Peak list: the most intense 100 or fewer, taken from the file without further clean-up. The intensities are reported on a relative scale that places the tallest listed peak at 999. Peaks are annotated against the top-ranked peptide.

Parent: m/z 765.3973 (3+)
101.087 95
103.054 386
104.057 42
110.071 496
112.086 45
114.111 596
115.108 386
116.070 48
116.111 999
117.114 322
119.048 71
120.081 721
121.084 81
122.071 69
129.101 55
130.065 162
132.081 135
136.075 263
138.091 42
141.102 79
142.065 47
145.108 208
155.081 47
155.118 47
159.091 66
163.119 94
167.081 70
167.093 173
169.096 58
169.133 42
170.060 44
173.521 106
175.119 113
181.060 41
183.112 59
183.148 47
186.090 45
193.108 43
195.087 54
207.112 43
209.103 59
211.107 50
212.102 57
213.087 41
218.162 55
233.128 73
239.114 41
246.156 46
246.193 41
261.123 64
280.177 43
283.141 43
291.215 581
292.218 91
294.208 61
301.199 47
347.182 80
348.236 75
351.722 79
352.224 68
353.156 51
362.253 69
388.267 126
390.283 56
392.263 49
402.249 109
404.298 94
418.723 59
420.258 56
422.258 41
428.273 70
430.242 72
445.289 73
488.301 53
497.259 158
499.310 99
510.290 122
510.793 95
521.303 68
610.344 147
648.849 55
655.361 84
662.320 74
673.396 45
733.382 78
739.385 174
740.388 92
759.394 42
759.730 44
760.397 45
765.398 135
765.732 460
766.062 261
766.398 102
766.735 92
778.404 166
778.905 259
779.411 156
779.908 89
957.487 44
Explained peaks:
- 175.119: y1 +R
- 510.290: y8(2+)
- 778.404: y12(2+)
- 246.156: b1 +[+144.1021]-T
- 497.259: b3 +HN
- 610.344: b4 +L
- 739.385: b5 +E
- 418.723: b6(2+) +P
- 655.361: y5-NH3
- 218.162: a1
- 759.394: precursor-H2O(3+)
- 765.398: precursor(3+)
- 110.071: immonium H
- 112.086: immonium R-NH3
- 120.081: immonium F
- 136.075: immonium Y
- 145.108: intact tag
- 114.111: reporter ion
- 115.108: reporter ion
- 116.111: reporter ion
- 117.114: reporter ion
- 121.084: immonium F 13C
- 510.793: y8(2+) 13C
- 740.388: b5 13C
- 759.730: precursor-H2O(3+) 13C
- 778.905: y12(2+) 13C
- 779.411: y12(2+) 13C2
- 779.908: y12(2+) 13C3
Hits: {"[+144.1021]-THNLEPYFESFINNLRR": "90%"}
Matched intensity: 50% | Cleavages seen: 7 of 16 | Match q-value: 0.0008 | Measured neutral mass: 2293.170 Da | Order not shown by the fragments: H2-N3, Y7-E9, S10-R16

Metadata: Sample organism: Homo sapiens. Recorded for this sample: material: brain vessel tissue; groups in itraq mix: control and three intracranial aneurysm subgroups (pooled). The digestion used trypsin. Fragment spectra were generated by HCD and measured on LTQ Orbitrap.